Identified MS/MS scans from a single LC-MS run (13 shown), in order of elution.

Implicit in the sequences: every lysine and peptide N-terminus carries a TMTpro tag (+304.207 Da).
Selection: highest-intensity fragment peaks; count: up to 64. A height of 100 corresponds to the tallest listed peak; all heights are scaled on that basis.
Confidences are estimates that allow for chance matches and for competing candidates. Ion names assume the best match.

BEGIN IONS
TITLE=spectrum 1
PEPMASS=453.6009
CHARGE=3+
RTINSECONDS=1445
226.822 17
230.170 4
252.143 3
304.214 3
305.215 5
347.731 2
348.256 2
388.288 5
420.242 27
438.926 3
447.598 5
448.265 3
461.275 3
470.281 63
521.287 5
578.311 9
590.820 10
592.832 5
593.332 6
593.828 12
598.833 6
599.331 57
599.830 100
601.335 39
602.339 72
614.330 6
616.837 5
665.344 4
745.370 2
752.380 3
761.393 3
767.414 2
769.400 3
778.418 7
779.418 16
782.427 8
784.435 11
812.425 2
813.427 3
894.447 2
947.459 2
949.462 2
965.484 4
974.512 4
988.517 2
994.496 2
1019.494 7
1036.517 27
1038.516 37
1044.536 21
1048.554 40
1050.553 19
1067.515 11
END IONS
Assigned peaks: {"y2++": 304.214, "whole tag": 305.215, "y3++": 347.731, "b1": 420.242, "p-H2O+++": 447.598, "y6-H2O++": 461.275, "y6++": 470.281, "b2": 521.287, "b3": 578.311, "b4": 665.344, "b5": 752.380}
Candidate peptides:
  DTGSSKR | 98%
Theoretical neutral mass: 1357.7811 Da | Mass error: -0.1 ppm

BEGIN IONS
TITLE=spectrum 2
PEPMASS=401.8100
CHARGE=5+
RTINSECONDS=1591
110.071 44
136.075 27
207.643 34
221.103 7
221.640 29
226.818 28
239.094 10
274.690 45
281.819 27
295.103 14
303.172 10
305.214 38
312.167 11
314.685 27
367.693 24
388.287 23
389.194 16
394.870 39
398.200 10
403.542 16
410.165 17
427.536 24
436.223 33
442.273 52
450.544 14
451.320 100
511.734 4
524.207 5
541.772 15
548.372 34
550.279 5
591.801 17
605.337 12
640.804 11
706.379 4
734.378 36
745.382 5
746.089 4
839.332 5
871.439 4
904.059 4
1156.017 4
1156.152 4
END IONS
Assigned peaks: {"H immonium": 110.071, "Y immonium": 136.075, "b1++": 221.640, "y2++": 274.690, "b2++": 303.172, "whole tag": 305.214, "b3++": 367.693, "b4++": 436.223, "b1": 442.273, "y1": 451.320, "b6++": 541.772, "y2": 548.372, "b2": 605.337, "a3": 706.379, "b3": 734.378, "b4": 871.439}
Candidate peptides:
  HYEHPNEDMPK | 90%
Theoretical neutral mass: 2004.0020 Da | Mass error: +5.8 ppm

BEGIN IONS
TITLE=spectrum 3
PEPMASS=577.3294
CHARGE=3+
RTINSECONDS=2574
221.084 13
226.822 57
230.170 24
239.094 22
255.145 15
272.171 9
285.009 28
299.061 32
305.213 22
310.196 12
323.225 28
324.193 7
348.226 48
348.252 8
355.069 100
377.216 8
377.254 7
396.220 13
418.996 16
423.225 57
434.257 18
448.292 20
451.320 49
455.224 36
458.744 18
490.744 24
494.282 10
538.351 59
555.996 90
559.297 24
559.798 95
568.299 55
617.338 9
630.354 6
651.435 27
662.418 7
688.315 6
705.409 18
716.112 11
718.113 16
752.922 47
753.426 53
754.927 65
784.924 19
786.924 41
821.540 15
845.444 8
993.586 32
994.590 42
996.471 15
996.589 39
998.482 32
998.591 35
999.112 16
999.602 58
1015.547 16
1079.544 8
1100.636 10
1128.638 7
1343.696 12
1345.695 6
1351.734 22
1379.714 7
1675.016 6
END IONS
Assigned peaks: {"whole tag": 305.213, "b3++": 324.193, "y1": 451.320, "b5++": 455.224, "b6++": 490.744, "y2": 538.351, "p-CH4SO+++": 555.996, "b3-NH3": 630.354, "y3": 651.435, "y5": 821.540, "b5-CH4SO": 845.444, "b7-CH4SO": 1015.547, "b7": 1079.544, "b8-CH4SO": 1128.638}
Candidate peptides:
  RGEM[Oxidation]DAVISK | 90%
Theoretical neutral mass: 1728.9690 Da | Mass error: -1.5 ppm

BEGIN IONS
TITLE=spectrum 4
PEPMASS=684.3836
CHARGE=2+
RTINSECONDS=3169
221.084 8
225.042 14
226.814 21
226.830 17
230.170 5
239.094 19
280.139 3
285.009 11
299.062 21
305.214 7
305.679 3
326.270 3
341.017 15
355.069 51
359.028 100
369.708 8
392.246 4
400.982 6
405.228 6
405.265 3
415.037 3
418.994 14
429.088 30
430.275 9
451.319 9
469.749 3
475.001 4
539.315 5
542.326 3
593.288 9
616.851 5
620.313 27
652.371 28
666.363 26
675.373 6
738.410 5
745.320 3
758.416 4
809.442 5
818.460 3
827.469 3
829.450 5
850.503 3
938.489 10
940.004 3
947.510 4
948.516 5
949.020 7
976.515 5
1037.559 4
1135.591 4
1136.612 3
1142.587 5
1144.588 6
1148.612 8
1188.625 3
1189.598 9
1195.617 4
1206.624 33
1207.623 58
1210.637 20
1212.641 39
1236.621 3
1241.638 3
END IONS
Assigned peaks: {"whole tag": 305.214, "b1": 392.246, "y4": 430.275, "b2": 539.315, "p-H2O++": 675.373, "b4": 738.410, "y7": 758.416, "b5": 809.442, "y8": 829.450, "b6": 938.489, "y9": 976.515, "b7": 1037.559}
Candidate peptides:
  SFAQAEVVGR | 90%
Theoretical neutral mass: 1366.7530 Da | Mass error: -0.2 ppm

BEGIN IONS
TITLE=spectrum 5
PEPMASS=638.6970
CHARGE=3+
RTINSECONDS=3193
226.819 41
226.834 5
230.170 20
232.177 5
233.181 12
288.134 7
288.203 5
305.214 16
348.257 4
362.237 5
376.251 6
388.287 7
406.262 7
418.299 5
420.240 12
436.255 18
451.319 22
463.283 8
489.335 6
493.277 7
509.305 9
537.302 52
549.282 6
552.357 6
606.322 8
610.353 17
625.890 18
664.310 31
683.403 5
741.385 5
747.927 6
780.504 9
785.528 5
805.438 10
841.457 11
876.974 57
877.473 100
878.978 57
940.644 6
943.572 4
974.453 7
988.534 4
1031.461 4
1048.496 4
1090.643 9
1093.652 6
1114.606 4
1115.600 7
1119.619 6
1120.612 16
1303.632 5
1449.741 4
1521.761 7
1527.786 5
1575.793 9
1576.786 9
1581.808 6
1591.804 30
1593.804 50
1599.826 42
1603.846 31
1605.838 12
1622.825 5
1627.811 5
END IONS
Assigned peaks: {"whole tag": 305.214, "b1": 420.240, "y1": 451.319, "b2": 549.282, "y4++": 552.357, "y5++": 625.890, "b3": 664.310, "y6++": 683.403, "y7++": 747.927, "y3": 940.644, "b6": 1031.461}
Candidate peptides:
  DEDFYGKK | 90%
Theoretical neutral mass: 1913.0716 Da | Mass error: -1.3 ppm

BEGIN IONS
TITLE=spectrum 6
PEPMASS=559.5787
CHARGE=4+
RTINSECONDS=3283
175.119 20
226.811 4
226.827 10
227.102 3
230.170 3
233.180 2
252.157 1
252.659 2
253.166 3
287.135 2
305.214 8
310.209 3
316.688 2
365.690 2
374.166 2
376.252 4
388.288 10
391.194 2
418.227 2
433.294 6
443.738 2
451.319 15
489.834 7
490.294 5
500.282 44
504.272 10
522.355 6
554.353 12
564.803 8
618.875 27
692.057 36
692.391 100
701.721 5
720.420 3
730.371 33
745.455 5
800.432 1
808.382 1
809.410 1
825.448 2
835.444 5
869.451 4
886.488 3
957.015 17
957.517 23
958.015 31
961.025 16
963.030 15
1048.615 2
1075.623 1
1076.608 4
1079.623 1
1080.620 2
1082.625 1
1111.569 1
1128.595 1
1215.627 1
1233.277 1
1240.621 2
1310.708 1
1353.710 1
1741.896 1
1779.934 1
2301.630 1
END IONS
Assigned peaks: {"y1": 175.119, "y2-NH3": 287.135, "whole tag": 305.214, "y6++": 365.690, "y3-NH3": 374.166, "y3": 391.194, "b2++": 433.294, "y7++": 443.738, "b3++": 489.834, "y8++": 500.282, "y4": 504.272, "b4++": 554.353, "y9++": 564.803, "b5++": 618.875, "y6": 730.371, "y7-NH3": 869.451, "y9-NH3": 1111.569, "y9": 1128.595, "y10-NH3": 1240.621, "y11-NH3": 1353.710}
Candidate peptides:
  QKIEEIRPELSER | 99%
Theoretical neutral mass: 2234.2880 Da | Mass error: -1.0 ppm

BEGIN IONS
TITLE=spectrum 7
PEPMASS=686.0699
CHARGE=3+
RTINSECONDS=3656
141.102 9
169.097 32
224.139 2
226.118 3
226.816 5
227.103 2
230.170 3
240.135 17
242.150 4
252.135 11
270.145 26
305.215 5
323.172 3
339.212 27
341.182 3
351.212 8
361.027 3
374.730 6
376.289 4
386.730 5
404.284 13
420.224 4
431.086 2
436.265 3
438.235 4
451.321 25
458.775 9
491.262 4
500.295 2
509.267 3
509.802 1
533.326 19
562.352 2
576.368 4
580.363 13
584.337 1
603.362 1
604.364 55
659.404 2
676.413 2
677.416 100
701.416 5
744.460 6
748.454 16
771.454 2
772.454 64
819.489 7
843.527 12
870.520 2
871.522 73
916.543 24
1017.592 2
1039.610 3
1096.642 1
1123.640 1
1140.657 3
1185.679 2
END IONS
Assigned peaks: {"internal AP-CO": 141.102, "internal AP": 169.097, "internal PE": 227.103, "internal APA": 240.135, "internal PAT-H2O": 252.135, "internal PAT": 270.145, "whole tag": 305.215, "y3++": 339.212, "internal ATPA": 341.182, "y4++": 374.730, "a1": 376.289, "b1": 404.284, "internal PATPA": 438.235, "y1": 451.321, "y6++": 458.775, "y7-H2O++": 500.295, "b2": 533.326, "y2-H2O": 562.352, "a3": 576.368, "y2": 580.363, "y9-H2O++": 584.337, "b3": 604.364, "y3-H2O": 659.404, "y3": 677.416, "b4": 701.416, "a5": 744.460, "y4": 748.454, "b5": 772.454, "y5": 819.489, "a6": 843.527, "b6": 871.522, "y6": 916.543, "y7": 1017.592, "b8": 1039.610, "b9": 1140.657, "y9": 1185.679}
Candidate peptides:
  VEAPAVPATPAAPEK | 99%
Theoretical neutral mass: 2055.1861 Da | Mass error: +0.8 ppm

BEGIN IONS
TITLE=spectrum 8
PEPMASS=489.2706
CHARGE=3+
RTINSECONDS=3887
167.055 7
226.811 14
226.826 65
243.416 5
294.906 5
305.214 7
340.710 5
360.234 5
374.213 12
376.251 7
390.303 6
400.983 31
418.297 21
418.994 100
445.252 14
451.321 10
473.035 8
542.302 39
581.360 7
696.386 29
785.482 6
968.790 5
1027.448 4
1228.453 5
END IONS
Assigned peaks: {"whole tag": 305.214, "y3": 374.213, "a1": 390.303, "b1": 418.297, "y4": 445.252, "y5": 542.302, "b2": 581.360, "b3": 696.386}
Candidate peptides:
  IYDLDPAQAR | 99%
Theoretical neutral mass: 1464.7897 Da | Mass error: +0.2 ppm

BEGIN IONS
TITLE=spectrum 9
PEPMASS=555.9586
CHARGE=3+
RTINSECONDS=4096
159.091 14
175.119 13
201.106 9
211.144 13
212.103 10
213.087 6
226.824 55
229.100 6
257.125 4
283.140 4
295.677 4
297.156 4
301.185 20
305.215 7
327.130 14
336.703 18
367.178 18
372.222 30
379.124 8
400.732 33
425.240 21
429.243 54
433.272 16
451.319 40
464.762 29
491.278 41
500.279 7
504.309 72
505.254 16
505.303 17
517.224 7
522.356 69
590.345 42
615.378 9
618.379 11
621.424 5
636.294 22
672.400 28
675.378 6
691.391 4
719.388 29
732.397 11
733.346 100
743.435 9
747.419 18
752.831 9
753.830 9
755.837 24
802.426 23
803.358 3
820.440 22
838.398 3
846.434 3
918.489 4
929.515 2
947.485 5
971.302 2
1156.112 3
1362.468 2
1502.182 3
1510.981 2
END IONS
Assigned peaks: {"y1": 175.119, "whole tag": 305.215, "y6++": 367.178, "b2": 491.278, "y4": 505.254, "b3": 590.345, "y5": 636.294, "a4": 691.391, "b4": 719.388, "y6": 733.346, "b5-H2O": 802.426, "b5": 820.440, "y7": 846.434, "y8": 947.485}
Candidate peptides:
  DAVETLPMMAQR | 99%
Theoretical neutral mass: 1664.8551 Da | Mass error: -0.6 ppm
Probably mixed in: GAAPAAGGAAAGGMPLVDPNDSVAK/5 at m/z 555.50, with b2 433.272, y1 451.319, b3 504.309, y2 522.356, y3 621.424, b5 672.400, b6 743.435

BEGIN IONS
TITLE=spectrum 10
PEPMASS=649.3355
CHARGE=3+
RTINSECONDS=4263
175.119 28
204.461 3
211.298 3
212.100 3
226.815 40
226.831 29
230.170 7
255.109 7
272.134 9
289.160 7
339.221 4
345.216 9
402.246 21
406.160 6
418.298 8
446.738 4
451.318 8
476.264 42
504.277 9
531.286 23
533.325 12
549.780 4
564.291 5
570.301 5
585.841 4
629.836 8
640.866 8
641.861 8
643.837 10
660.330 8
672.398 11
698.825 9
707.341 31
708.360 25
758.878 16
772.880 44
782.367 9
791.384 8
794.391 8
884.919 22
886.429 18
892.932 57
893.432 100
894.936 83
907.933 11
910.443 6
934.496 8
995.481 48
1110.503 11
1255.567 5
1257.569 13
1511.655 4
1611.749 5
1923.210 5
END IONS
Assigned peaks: {"y1": 175.119, "y2-NH3": 272.134, "y2": 289.160, "b3++": 345.216, "y3": 402.246, "internal FEE": 406.160, "b1": 418.298, "b5++": 476.264, "y4": 531.286, "b2": 533.325, "b7++": 570.301, "b8++": 643.837, "y5": 660.330, "b3-NH3": 672.398, "y11-NH3++": 698.825, "y11++": 707.341, "b9++": 708.360, "b10++": 772.880, "b5-NH3": 934.496, "y8": 995.481, "y9": 1110.503, "y10": 1257.569}
Candidate peptides:
  LDRFDTSFEELNR | 99%
Theoretical neutral mass: 1944.9866 Da | Mass error: -1.0 ppm

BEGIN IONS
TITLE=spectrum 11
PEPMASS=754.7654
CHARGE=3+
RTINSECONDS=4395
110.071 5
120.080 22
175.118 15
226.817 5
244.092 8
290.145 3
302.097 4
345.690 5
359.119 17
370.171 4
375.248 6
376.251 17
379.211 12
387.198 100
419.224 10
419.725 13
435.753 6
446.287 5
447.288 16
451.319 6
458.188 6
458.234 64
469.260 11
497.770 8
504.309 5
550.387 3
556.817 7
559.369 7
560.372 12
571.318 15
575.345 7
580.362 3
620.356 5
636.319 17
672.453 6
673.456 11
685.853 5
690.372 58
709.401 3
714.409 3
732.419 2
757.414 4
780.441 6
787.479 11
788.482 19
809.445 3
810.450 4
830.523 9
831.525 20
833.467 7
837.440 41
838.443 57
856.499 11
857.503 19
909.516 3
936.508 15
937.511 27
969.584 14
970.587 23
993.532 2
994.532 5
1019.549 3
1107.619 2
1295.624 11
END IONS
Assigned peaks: {"H immonium": 110.071, "b4++": 379.211, "b5++": 435.753, "y1": 451.319, "y2": 550.387, "b7++": 556.817, "b3": 620.356, "b4": 757.414}
Candidate peptides:
  VTDHILEVESGDIVK | 90%
Theoretical neutral mass: 2261.2764 Da | Mass error: -0.9 ppm
Probably mixed in: ANELTWHDVLAEEK/3 at m/z 755.08, with y2 580.362, y3 709.401, b4 732.419, y4 780.441, b5 833.467, b6 1019.549, y7 1107.619

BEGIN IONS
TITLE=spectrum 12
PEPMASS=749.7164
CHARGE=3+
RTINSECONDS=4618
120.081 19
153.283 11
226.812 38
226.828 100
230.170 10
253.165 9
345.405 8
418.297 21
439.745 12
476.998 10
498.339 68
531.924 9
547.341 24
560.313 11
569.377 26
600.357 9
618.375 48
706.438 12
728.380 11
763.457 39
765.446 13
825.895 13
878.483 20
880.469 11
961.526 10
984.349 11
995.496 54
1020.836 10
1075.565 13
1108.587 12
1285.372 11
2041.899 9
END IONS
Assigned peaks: {"F immonium": 120.081, "b1": 418.297, "y8++": 439.745, "y4": 498.339, "b2": 547.341, "y5": 569.377, "b3": 618.375, "y6": 706.438, "p-CH4SO+++": 728.380, "y7": 763.457, "b4": 765.446, "y8": 878.483, "b5": 880.469, "y9-CH4SO": 961.526, "b6": 995.496, "y10-CH4SO": 1075.565, "b7": 1108.587}
Candidate peptides:
  IEAFDDLNM[Oxidation]DGHAPLLR | 99%
Theoretical neutral mass: 2246.1326 Da | Mass error: -2.3 ppm

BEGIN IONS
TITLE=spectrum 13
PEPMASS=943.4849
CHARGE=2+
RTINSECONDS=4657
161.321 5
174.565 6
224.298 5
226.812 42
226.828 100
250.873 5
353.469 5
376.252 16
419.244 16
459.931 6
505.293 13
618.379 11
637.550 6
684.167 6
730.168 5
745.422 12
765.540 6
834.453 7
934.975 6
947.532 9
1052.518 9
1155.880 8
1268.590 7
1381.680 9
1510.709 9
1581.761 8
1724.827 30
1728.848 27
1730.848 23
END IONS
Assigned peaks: {"b1": 376.252, "y3": 419.244, "b2": 505.293, "b3": 618.379, "b5": 834.453, "p-NH3++": 934.975, "b6": 947.532, "y9": 1052.518, "y11": 1268.590, "y12": 1381.680, "y13": 1510.709}
Candidate peptides:
  AELSELAGYNDMIR | 90%
Theoretical neutral mass: 1884.9576 Da | Mass error: -1.2 ppm

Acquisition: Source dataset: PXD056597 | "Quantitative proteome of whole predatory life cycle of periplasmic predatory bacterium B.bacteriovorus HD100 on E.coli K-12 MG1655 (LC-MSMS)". Material from Bdellovibrio bacteriovorus HD100 was analysed. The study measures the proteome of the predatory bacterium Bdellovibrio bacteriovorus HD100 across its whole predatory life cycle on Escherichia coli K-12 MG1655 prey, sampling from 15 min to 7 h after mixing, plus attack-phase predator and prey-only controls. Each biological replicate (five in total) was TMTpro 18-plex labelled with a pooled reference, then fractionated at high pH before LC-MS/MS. Recorded for this sample: strain: HD100 and K-12 MG1655; material: cell pellet; genotype: wild type; medium: Ca/HEPES buffer. Digestion enzyme: trypsin. The instrument was Orbitrap Fusion Lumos.